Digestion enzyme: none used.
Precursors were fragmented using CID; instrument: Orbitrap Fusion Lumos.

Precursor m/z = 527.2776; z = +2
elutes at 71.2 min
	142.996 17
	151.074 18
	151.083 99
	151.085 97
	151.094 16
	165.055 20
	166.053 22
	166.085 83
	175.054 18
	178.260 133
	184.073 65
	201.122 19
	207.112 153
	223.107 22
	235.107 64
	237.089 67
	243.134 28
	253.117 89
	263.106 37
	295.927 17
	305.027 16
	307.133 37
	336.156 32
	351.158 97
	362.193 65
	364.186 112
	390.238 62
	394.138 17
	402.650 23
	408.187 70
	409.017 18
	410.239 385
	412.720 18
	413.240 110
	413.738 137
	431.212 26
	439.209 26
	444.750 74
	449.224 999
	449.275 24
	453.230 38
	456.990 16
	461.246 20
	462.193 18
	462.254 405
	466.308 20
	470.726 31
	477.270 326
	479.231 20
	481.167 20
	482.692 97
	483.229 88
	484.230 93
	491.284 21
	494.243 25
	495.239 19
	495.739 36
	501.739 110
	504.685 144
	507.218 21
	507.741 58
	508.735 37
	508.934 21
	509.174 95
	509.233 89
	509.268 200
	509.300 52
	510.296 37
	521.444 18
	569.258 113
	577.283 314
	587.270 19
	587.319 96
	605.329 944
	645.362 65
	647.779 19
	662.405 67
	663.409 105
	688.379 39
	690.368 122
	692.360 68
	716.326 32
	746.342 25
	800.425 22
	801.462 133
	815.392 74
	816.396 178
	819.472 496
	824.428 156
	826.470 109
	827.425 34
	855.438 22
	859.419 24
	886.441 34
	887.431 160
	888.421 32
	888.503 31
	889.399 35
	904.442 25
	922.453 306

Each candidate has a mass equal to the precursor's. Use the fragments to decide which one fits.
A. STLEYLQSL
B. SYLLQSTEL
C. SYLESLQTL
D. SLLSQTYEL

Final answer: B, SYLLQSTEL. Matched fragment ions of the b and y series: 2 for A, 9 for B, 3 for C and 2 for D.

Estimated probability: 99%
Labelled peaks:
449.224 y4
605.329 b5
477.270 b4
577.283 y5
922.453 b8
690.368 y6
364.186 b3
587.319 b5-H2O
692.360 b6
362.193 y3
390.238 int YLL
243.134 y2-H2O
431.212 y4-H2O
904.442 b8-H2O
449.275 a4
223.107 a2
Apparently also in the isolation window: DPNLEFVAM[Oxidation] (2+, m/z 526.24): y1 166.053, y2 237.089, y4 483.229, b5 569.258, b6 716.326, b7 815.392